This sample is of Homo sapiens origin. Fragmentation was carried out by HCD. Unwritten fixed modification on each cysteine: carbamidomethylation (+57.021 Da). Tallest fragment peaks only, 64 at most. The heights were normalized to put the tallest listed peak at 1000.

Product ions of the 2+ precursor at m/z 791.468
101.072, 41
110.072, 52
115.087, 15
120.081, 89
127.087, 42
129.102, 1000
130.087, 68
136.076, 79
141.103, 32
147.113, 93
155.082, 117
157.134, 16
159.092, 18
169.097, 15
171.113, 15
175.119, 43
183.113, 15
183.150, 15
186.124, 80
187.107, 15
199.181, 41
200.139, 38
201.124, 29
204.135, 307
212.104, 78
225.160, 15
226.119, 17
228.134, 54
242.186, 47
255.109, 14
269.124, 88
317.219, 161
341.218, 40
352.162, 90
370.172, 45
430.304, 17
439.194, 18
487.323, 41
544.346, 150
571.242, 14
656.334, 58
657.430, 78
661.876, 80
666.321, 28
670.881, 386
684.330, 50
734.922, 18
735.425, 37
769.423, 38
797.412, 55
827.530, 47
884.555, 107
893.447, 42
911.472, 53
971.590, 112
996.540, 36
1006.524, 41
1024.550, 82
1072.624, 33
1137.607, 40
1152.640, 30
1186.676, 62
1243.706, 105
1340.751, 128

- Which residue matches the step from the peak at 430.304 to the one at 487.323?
  The gap amounts to 57.019; the matching residue is glycine (G) at residue mass 57.021.

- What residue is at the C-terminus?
  K (lysine).

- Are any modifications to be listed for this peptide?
  No, there is none to report.

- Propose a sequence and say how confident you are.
    LKPGGGTSGGLLGGLLGK [near certain, 99%]

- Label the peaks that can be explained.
  129.10 [y1-H2O] | 670.88 [y16^2] | 204.14 [y2] | 317.22 [y3] | 544.35 [y6] | 1340.75 [y16] | 155.08 [int. PG] | 971.59 [y11] | 884.56 [y10] | 1243.71 [y15] | 147.11 [y1] | 269.12 [int. PGGG] | 186.12 [y2-H2O] | 661.88 [y16-H2O^2] | 212.10 [int. PGG] | 657.43 [y7] | 130.09 [y1-NH3] | 1186.68 [y14] | 228.13 [int. GGL] | 827.53 [y9] | 242.19 [b2] | 370.17 [int. PGGGT] | 127.09 [int. PG-CO] | 487.32 [y5] | 341.22 [int. GGLL] | 1152.64 [b14] | 734.92 [y17^2] | 430.30 [y4] | 171.11 [int. GL] | 187.11 [y2-NH3] | 225.16 [b2-NH3]